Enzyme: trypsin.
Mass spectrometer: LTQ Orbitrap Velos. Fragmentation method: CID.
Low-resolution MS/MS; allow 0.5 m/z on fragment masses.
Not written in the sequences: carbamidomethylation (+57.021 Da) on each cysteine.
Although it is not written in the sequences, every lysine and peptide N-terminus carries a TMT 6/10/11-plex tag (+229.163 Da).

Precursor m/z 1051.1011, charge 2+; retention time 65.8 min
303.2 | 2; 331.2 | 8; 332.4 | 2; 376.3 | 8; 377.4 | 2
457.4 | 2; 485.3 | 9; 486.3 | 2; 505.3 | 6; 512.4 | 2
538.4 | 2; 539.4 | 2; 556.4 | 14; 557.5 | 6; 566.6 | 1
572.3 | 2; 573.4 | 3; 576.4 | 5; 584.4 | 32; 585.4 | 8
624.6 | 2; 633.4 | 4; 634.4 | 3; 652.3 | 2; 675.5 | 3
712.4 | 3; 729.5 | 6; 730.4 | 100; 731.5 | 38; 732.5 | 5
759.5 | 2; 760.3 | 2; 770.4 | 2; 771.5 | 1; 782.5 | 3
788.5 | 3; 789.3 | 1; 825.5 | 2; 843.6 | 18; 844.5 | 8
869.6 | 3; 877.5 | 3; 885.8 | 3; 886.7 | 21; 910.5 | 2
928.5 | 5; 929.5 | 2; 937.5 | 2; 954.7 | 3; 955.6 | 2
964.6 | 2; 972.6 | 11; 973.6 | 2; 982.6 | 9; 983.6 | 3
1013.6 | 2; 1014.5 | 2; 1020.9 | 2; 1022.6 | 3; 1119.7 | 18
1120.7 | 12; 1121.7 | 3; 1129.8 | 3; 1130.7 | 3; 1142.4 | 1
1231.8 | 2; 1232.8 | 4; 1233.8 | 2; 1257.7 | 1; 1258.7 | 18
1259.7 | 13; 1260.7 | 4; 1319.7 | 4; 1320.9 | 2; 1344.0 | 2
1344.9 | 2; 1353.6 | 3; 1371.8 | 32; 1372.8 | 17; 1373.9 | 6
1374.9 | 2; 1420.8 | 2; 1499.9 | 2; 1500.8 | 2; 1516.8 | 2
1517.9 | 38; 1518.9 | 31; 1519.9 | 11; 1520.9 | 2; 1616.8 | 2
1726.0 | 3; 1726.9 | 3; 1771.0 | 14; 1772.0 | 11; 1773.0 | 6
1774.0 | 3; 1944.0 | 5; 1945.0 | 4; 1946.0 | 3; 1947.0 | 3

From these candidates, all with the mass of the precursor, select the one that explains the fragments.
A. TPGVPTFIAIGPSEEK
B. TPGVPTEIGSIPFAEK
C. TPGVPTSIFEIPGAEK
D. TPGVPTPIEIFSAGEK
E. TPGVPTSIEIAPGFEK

Which one? C, TPGVPTSIFEIPGAEK. Matched b and y fragment ions: 16 for A, 17 for B, 26 for C, 16 for D and 20 for E.

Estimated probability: 99%
Fragment matches: 303.2 a1, 331.2 b1, 376.3 y1, 377.4 y1 iso1, 485.3 b3, 486.3 b3 iso1, 505.3 y2, 556.4 a4, 576.4 y3, 584.4 b4, 585.4 b4 iso1, 633.4 y4, 712.4 y5-H2O, 730.4 y5, 731.5 y5 iso1, 759.5 y12 2+, 782.5 b6, 825.5 y6-H2O, 843.6 y6, 844.5 y6 iso1, 869.6 b7, 972.6 y7, 973.6 y7 iso1, 982.6 b8, 983.6 b8 iso1, 1119.7 y8, 1120.7 y8 iso1, 1232.8 y9, 1233.8 y9 iso1, 1258.7 b10, 1259.7 b10 iso1, 1319.7 y10, 1320.9 y10 iso1, 1371.8 b11, 1372.8 b11 iso1, 1499.9 y12-H2O, 1517.9 y12, 1518.9 y12 iso1, 1726.0 b15, 1726.9 b15 iso1, 1771.0 y15, 1772.0 y15 iso1